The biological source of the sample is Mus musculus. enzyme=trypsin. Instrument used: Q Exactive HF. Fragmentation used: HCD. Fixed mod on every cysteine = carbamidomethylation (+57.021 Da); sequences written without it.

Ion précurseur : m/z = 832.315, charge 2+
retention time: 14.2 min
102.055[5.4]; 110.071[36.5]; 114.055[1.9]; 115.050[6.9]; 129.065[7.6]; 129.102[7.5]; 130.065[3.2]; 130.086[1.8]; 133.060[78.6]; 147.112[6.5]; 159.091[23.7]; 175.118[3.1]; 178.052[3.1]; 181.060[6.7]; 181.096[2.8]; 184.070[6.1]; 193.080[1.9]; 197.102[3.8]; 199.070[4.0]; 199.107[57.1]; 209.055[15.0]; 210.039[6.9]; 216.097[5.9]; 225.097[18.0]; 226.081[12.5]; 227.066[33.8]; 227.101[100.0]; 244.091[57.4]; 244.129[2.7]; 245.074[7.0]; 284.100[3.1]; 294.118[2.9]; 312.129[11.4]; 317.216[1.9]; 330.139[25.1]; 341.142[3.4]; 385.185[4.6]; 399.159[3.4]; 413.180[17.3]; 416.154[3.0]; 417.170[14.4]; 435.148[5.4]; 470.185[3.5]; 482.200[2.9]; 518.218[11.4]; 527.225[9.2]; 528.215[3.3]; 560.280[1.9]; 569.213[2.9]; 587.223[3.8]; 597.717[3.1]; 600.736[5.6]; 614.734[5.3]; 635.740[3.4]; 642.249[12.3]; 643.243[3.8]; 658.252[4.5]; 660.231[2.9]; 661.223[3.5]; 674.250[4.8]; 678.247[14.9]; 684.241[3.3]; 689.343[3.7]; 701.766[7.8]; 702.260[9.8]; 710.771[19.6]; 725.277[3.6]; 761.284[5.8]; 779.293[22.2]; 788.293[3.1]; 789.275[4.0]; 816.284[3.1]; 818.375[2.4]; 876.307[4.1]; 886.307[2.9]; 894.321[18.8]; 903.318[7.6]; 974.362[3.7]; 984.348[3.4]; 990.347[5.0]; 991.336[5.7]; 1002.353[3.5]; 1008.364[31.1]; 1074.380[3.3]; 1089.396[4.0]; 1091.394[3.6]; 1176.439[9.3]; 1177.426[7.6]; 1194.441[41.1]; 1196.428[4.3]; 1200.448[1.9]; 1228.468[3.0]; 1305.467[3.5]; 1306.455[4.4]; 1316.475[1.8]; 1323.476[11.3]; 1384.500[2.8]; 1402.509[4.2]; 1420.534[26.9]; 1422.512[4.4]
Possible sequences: {"DQPEWNDTCTSHSS": "99%"}
Molecular formula: C66H94N20O29S
Bonds covered: 11 of 13
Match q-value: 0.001
From protein: NACHT, LRR and PYD domains-containing protein 3 (Nlrp3, Q8R4B8)
Taxon: Mus musculus
Neutral mass: 1662.615 Da
Residues whose order the peaks leave open: D1-Q2
Assignments: 227.101: internal PE | 244.091: b2 | 199.107: internal PE-CO | 1194.441: y10 | 110.071: immonium H | 227.066: b2-NH3 | 1008.364: y9 | 1420.534: y12 | 330.139: y3 | 159.091: immonium W | 779.293: y7 | 710.771: y12^2 | 894.321: y8 | 225.097: internal SH | 413.180: internal PEW | 678.247: y6 | 417.170: y4 | 226.081: b2-H2O | 642.249: internal PEWND | 518.218: y5 | 312.129: y3-H2O | 1323.476: y11 | 702.260: y12-NH3^2 | 1176.439: y10-H2O | 527.225: internal PEWN | 701.766: y12-H2O^2 | 216.097: a2 | 761.284: y7-H2O | 991.336: y9-NH3 | 102.055: immonium E | 990.347: y9-H2O | 1306.455: y11-NH3 | 876.307: y8-H2O | 197.102: internal SH-CO | 1305.467: y11-H2O | 470.185: b4 | 399.159: y4-H2O | 341.142: b3 | 416.154: internal WND | 660.231: y6-H2O | 193.080: y2 | 1316.475: b11-H2O